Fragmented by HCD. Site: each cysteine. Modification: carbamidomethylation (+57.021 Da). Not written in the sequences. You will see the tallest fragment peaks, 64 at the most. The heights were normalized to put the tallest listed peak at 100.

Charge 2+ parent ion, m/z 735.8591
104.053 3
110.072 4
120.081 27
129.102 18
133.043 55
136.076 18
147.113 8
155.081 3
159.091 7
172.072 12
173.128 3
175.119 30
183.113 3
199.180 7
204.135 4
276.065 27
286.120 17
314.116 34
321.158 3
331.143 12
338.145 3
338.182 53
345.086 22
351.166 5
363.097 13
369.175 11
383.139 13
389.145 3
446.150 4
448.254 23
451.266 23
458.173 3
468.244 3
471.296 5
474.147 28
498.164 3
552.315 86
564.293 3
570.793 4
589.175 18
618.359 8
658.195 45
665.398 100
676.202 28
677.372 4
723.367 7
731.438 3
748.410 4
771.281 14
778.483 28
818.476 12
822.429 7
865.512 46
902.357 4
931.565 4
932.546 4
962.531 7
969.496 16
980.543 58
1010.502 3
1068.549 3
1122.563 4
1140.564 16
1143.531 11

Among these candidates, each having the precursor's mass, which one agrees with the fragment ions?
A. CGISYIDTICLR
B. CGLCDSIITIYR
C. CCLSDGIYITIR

CGLCDSIITIYR, listed as B. Ion types: b and y; matched: 4 for A, 11 for B and 3 for C.

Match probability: 99%
Peak annotations:
175.119,y1
338.182,y2
451.266,y3
552.315,y4
665.398,y5
778.483,y6
865.512,y7
980.543,y8
1140.564,y9
570.793,y9(2+)
331.143,b3
321.158,y2-17
962.531,y8-18
1122.563,y9-18
133.043,a1
276.065,internal CD
345.086,internal CDS-18
363.097,internal CDS
136.076,imm(Y)